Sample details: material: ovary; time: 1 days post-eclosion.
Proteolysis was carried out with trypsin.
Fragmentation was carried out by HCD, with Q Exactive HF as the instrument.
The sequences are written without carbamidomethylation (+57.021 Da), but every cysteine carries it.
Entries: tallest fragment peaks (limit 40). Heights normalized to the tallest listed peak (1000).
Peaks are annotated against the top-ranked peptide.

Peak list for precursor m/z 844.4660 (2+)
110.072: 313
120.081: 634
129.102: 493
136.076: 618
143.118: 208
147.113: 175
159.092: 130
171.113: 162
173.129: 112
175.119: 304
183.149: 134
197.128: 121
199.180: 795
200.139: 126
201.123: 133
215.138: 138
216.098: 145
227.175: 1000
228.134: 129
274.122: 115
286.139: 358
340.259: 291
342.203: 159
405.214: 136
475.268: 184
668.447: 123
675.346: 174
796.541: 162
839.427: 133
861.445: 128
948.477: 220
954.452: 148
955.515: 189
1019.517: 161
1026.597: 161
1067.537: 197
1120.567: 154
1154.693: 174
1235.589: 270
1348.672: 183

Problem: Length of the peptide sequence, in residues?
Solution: 16 residues long.

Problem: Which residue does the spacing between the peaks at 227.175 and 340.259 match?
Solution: For a gap of 113.084, the match is leucine or isoleucine (L/I), with residue mass 113.084.

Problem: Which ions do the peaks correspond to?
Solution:
m/z 147.113: y1
m/z 475.268: y4
m/z 675.346: y6
m/z 861.445: y8
m/z 948.477: y9
m/z 1019.517: y10
m/z 1120.567: y11
m/z 1235.589: y12
m/z 1348.672: y13
m/z 227.175: b2
m/z 340.259: b3
m/z 129.102: y1-H2O
m/z 200.139: y2-H2O
m/z 201.123: y2-NH3
m/z 199.180: a2
m/z 143.118: int. VA-CO
m/z 171.113: int. VA
m/z 342.203: int. ILD
m/z 159.092: Imm-W

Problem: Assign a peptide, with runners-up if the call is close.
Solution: LIILDTASSVAEWAAK
Certainty: 99%
Not ruled out: -